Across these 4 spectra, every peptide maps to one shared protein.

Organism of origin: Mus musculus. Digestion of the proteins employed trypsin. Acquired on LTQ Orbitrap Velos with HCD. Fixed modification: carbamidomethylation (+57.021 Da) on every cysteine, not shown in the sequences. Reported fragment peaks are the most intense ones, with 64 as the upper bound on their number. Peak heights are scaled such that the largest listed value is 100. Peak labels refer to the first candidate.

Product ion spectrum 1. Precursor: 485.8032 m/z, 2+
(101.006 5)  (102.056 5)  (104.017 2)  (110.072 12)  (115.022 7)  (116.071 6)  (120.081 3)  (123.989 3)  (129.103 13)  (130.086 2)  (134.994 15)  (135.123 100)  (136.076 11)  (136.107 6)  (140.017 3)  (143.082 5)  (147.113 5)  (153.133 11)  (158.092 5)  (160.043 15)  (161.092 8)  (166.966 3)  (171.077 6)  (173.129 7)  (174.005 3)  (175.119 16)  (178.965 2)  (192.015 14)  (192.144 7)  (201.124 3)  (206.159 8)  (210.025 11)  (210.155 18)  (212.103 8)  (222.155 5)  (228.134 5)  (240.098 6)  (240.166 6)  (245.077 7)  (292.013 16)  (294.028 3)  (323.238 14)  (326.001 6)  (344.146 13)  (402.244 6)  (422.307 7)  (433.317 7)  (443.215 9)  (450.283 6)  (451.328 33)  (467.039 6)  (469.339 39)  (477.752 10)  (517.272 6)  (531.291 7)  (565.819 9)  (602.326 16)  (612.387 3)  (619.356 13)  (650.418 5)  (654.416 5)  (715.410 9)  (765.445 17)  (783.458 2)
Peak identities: 135.123 -> y1-H2O, 210.155 -> y2, 765.445 -> y7, 323.238 -> y3, 153.133 -> y1, 206.159 -> b2, 531.291 -> b5-H2O, 192.144 -> y2-H2O, 422.307 -> y4, 136.107 -> y1-NH3, 450.283 -> y8 2+, 102.056 -> immonium E, 650.418 -> y6
First choice: AK[+6.0201]DEVVLGK[+6.0201] (99%)

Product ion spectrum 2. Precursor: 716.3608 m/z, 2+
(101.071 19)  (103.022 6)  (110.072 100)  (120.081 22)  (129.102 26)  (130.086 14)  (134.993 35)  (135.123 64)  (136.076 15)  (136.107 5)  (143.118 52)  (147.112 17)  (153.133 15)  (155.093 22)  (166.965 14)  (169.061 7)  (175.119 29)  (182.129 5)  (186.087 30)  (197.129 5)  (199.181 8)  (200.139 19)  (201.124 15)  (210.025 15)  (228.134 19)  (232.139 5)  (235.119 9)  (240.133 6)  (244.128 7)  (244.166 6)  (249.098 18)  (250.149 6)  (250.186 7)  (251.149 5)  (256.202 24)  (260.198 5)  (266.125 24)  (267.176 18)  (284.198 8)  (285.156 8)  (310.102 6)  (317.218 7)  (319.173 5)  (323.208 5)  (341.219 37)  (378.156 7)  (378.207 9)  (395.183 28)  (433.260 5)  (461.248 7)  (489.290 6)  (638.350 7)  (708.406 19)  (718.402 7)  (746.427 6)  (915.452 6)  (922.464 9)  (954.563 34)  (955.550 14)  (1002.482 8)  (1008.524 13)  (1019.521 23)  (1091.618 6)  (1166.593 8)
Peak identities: 110.072 -> immonium H, 135.123 -> y1-H2O, 395.183 -> b3-H2O, 266.125 -> b2, 1019.521 -> y8, 120.081 -> immonium F, 101.071 -> immonium Q, 249.098 -> b2-NH3, 267.176 -> y2, 153.133 -> y1, 922.464 -> y7, 378.207 -> y3-H2O, 1166.593 -> y9, 638.350 -> y5, 250.149 -> y2-NH3, 136.107 -> y1-NH3
First choice: HQFPHFLEENK[+6.0201] (99%)

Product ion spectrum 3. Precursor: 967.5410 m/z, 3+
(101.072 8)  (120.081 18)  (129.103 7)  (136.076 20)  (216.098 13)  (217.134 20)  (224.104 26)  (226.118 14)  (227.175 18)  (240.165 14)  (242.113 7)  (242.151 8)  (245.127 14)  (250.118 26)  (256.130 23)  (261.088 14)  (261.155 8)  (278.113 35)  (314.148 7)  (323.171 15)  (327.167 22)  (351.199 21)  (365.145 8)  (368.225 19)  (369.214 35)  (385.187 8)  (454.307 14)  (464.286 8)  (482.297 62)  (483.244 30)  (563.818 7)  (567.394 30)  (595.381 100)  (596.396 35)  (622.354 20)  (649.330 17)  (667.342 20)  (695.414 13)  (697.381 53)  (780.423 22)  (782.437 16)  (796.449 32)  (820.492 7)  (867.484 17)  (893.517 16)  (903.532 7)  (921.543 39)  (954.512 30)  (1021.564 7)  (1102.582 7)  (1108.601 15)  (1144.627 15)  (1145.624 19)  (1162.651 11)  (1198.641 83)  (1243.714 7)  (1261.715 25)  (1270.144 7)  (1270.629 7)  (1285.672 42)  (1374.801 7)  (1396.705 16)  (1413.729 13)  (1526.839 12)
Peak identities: 595.381 -> b6, 1198.641 -> y11, 482.297 -> b5, 697.381 -> y6, 1285.672 -> y12, 921.543 -> b9, 369.214 -> b4, 796.449 -> y7, 483.244 -> y4, 954.512 -> y9, 224.104 -> int PGS-H2O, 1261.715 -> b13, 256.130 -> int PSA, 327.167 -> int PQT, 351.199 -> b4-H2O, 217.134 -> int PF-CO, 368.225 -> y3, 1145.624 -> b12-NH3, 120.081 -> immonium F, 227.175 -> int LL, 867.484 -> y8, 1396.705 -> y13-NH3, 1144.627 -> b12-H2O, 240.165 -> y2, 226.118 -> int PQ, 245.127 -> int PF, 216.098 -> int QS, 1413.729 -> y13, 1162.651 -> b12, 464.286 -> b5-H2O, 242.151 -> int LQ, 101.072 -> immonium Q, 903.532 -> b9-H2O, 820.492 -> b8, 242.113 -> int PGS, 1374.801 -> b14, 1243.714 -> b13-H2O
First choice: LPSALLPQTPGSVLLQSPFSAVTLDQSK[+6.0201] (99%)

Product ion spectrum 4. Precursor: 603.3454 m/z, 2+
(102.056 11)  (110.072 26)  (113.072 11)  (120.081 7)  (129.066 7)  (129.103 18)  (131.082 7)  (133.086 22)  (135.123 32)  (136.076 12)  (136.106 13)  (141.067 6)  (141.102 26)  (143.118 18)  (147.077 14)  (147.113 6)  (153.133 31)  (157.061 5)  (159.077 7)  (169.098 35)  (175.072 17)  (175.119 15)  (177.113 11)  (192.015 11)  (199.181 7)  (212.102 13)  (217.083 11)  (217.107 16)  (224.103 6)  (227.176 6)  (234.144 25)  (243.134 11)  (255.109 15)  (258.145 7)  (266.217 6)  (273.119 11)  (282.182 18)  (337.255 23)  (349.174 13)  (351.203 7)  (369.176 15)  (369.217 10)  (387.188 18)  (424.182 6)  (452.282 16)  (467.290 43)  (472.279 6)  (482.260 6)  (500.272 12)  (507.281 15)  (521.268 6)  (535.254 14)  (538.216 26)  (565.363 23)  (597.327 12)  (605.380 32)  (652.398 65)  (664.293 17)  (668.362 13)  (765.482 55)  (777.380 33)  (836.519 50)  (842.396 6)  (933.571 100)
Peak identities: 933.571 -> y9, 652.398 -> y6, 765.482 -> y7, 836.519 -> y8, 467.290 -> y9 2+, 169.098 -> int PA, 135.123 -> y1-H2O, 153.133 -> y1, 141.102 -> int PA-CO, 337.255 -> y3, 565.363 -> y5, 387.188 -> int SLDA, 282.182 -> int PAL, 452.282 -> y4, 255.109 -> b3-H2O, 212.102 -> int NP, 136.106 -> y1-NH3, 597.327 -> int PALSLD, 273.119 -> b3, 369.217 -> int PALS, 159.077 -> b2, 131.082 -> a2, 424.182 -> b5-NH3, 141.067 -> b2-H2O, 266.217 -> y2
First choice: ASNPALSLDALK[+6.0201] (99%)

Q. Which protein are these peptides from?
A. Sal-like protein 4 (Sall4, Q8BX22).

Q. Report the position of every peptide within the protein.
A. ASNPALSLDALK (280-291), LPSALLPQTPGSVLLQSPFSAVTLDQSK (331-358), AKDEVVLGK (378-386), HQFPHFLEENK (1053-1063).

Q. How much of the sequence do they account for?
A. They cover 60 of 1067 residues (6%).